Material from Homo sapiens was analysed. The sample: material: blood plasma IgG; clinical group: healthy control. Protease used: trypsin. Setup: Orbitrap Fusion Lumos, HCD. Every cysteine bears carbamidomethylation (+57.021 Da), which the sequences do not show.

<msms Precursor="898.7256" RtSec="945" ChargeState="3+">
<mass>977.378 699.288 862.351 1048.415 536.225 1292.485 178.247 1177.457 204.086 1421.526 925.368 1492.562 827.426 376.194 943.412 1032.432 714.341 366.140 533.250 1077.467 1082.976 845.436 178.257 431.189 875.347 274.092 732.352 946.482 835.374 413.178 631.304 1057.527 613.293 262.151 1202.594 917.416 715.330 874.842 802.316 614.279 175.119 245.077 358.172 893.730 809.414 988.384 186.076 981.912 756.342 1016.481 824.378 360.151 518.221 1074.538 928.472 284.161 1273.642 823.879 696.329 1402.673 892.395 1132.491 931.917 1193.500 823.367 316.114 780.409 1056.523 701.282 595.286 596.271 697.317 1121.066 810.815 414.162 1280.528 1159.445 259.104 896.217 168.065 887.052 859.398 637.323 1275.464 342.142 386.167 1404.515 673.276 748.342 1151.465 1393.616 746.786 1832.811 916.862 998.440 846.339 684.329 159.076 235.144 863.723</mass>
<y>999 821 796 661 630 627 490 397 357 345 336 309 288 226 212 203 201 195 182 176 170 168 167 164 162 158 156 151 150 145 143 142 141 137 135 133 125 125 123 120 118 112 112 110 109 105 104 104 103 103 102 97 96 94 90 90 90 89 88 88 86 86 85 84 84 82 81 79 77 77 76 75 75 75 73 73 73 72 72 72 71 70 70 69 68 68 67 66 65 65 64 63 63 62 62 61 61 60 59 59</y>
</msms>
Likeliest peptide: SGNTASLTITGAQAEDEADYYCNSR
Match confidence: 99%
Could also be: none
Mods: only the fixed ones; Elemental formula: C109H168N32O46S; Monoisotopic mass: 2693.1511 Da; Bond coverage: 22 of 24; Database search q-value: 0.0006; Protein match: Immunoglobulin lambda variable 3-19 (IGLV3-19, P01714); Species: Homo sapiens; Precursor neutral mass: 2693.155 Da; Peptide ends: one end was not made by the enzyme
Fragment annotation: y1 175.119, y2 262.151, y3 376.194, y4 536.225, y5 699.288, y6 862.351, y7 977.378, y8 1048.415, y9 1177.457, y10 1292.485, y11 1421.526, y12 1492.562, y12^2 746.786, y13^2 810.815, y14^2 846.339, y15^2 874.842, y16^2 925.368, y17^2 981.912, y18^2 1032.432, y20^2 1132.491, b3 259.104, b4 360.151, b5 431.189, b6 518.221, b7 631.304, b8 732.352, b9 845.436, b10 946.482, b12 1074.538, b13 1202.594, b14 1273.642, b15 1402.673, b19 1832.811, y9-H2O 1159.445, y10-NH3 1275.464, y16-NH3^2 916.862, b4-H2O 342.142, b5-H2O 413.178, b5-NH3 414.162, b7-H2O 613.293, b7-NH3 614.279, b8-H2O 714.341, b8-NH3 715.330, b9-H2O 827.426, b10-H2O 928.472, b12-H2O 1056.523, internal AS 159.076, internal ED 245.077, internal AED 316.114, internal TGAQ 358.172, y15^2 isotope 875.347